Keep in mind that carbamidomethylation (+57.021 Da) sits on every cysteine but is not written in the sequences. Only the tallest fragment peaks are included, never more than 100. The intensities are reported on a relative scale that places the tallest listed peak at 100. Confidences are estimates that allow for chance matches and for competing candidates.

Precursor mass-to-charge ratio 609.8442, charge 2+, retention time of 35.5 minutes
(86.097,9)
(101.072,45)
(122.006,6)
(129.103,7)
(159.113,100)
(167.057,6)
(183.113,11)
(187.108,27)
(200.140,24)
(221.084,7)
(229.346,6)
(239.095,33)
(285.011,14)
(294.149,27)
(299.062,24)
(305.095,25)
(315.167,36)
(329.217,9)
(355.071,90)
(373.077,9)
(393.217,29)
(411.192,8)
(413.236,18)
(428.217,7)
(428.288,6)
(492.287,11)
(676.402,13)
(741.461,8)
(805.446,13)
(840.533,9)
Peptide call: SVQVEALVVM(ox)K
P(correct): 99%
Also possible: none
Chemical formula: C53H95N13O17S | Mass error: +4.0 ppm | Intensity explained: 53% | Backbone bonds with an ion: 7 of 10 | Taxon: Sordaria macrospora | Residues the ladder does not order: S1-V2, A6-L7, M10-K11
Peak assignments: 86.097 [Imm-L/I]; 101.072 [Imm-Q]; 129.103 [y(1)-H2O]; 159.113 [a(2)]; 187.108 [b(2)]; 294.149 [y(2)]; 315.167 [b(3)]; 329.217 [y(3)-CH4SO]; 393.217 [y(3)]; 428.217 [int. QVEA]; 428.288 [y(4)-CH4SO]; 492.287 [y(4)]; 676.402 [y(6)]; 805.446 [y(7)]

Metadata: Sample origin: Sordaria macrospora. Sample conditions: genotype: wild type; medium: SWG medium. The peptides result from digestion with trypsin. Spectra were acquired by HCD fragmentation; the instrument was Q Exactive HF.